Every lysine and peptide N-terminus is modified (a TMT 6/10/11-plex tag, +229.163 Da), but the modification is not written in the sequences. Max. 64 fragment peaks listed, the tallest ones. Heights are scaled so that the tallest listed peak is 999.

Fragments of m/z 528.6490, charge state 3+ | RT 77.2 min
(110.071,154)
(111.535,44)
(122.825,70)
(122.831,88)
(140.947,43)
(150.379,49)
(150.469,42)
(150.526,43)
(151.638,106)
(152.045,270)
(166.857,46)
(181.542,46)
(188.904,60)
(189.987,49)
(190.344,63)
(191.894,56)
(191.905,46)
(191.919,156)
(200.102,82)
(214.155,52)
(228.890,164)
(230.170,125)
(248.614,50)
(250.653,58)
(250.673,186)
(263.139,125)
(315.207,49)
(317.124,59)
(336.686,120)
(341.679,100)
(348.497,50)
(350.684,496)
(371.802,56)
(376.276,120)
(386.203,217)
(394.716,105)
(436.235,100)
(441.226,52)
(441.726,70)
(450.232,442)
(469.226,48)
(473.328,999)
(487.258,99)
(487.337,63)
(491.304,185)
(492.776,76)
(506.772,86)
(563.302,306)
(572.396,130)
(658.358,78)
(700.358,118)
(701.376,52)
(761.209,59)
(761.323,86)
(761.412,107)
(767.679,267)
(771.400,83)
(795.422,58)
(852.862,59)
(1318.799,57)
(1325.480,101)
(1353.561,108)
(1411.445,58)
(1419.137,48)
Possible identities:
* AFN(+0.98)HAQIVPK (high)
PTMs: deamidation on N3; Molecular formula: C68[13C]8H120N16[15N]2O18; Calculated monoisotopic mass: 1582.9237 Da; Error: +0.9 ppm; Bonds covered: 7 of 9; Order not fixed by the main ion series: A1-N3
Explained peaks:
| m/z | ion |
|---|---|
| 110.07 | imm(H) |
| 200.10 | internal AQ |
| 230.17 | tag ion |
| 341.68 | b4-H2O++ |
| 350.68 | b4++ |
| 376.28 | y1 |
| 386.20 | b5++ |
| 441.23 | b6-H2O++ |
| 450.23 | b6++ |
| 473.33 | y2 |
| 506.77 | b7++ |
| 563.30 | b3 |
| 572.40 | y3 |
| 700.36 | b4 |
| 771.40 | b5 |

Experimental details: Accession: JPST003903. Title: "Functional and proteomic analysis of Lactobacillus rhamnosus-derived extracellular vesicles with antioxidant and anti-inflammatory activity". Sampled organism(s): Lacticaseibacillus rhamnosus. Recorded for this sample: strain: BS-Pro-8 (KCTC 15876BP); material: bacterial vesicles (extracellular vesicles and cell-derived vesicles, pooled); method: TMT 6-plex, nano-LC C18, Orbitrap Exploris 480; tmt channels: extracellular vesicles and cell-derived vesicles. The proteins had been digested by trypsin. Peptide fragmentation: HCD.